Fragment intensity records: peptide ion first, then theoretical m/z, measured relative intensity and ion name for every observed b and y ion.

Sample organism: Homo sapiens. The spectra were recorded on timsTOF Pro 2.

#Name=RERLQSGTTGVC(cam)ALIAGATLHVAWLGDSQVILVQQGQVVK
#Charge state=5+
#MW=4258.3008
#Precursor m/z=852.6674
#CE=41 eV
# m/z	rel. int.	ion
246.1812	68	y2
473.3082	62	y4
530.3297	22	y5
556.3453	72	y10 2+
593.3204	70	b11 2+
658.3882	14	y6
673.3357	71	b12 2+
708.8542	96	b13 2+
765.3963	48	b14 2+
770.4268	95	b6
786.4468	100	y7
827.4482	33	b7
885.5153	96	y8
984.5493	49	y18 2+
998.5993	41	y9
1111.6833	49	y10

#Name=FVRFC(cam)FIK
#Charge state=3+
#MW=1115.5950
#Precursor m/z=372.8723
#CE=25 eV
# m/z	rel. int.	ion
260.1969	62	y2
435.7364	100	y6 2+
485.2706	44	y7 2+
550.3137	24	b4
567.2960	13	y4
710.3443	30	b5
714.3643	31	y5

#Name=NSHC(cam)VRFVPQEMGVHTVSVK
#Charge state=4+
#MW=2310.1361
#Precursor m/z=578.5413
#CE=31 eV
# m/z	rel. int.	ion
246.1812	34	y2
335.6978	10	y6 2+
339.1411	32	b3
377.6743	56	b6 2+
385.2320	49	y7 2+
432.2816	71	y4
451.2085	66	b7 2+
479.2629	49	y9 2+
500.7427	71	b8 2+
533.3293	80	y5
543.7842	67	y10 2+
549.2691	43	b9 2+
598.2402	27	b5
607.8135	35	y11 2+
613.2984	34	b10 2+
656.3399	37	y12 2+
670.3882	56	y6
677.8197	60	b11 2+
743.3399	44	b12 2+
754.3413	45	b6
769.4567	24	y7
771.8506	31	b13 2+
821.3849	47	b14 2+
826.4781	28	y8
889.9143	40	b15 2+
901.4097	39	b7
957.5186	73	y9
987.0084	40	y17 2+
1000.4781	100	b8
1033.4884	52	b18 2+
1086.5612	34	y10
1225.5895	51	b10
1354.6321	4	b11

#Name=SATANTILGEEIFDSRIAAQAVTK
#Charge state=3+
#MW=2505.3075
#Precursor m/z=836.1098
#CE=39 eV
# m/z	rel. int.	ion
479.2956	57	y9 2+
522.8116	55	y10 2+
546.2518	44	b6
617.3617	42	y6
659.3359	70	b7
710.4014	52	y13 2+
772.4199	40	b8
829.4414	51	b9
867.9547	100	y16 2+
924.4967	39	y17 2+
945.4838	62	b18 2+
981.0388	46	y18 2+
1031.5626	48	y19 2+
1044.6160	44	y10
1088.5841	46	y20 2+
1124.1027	36	y21 2+
1200.6107	61	b12

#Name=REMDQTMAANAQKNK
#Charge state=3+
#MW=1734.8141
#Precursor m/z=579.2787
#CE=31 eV
# m/z	rel. int.	ion
381.1660	59	b6 2+
417.1915	71	b3
517.3093	40	y4
532.2184	38	b4
588.3464	48	y5
660.2770	37	b5
702.3893	57	y6
761.3246	46	b6
773.4265	41	y7
795.3616	32	b14 2+
844.4636	41	y8
892.3652	100	b7
963.4023	43	b8
975.5040	15	y9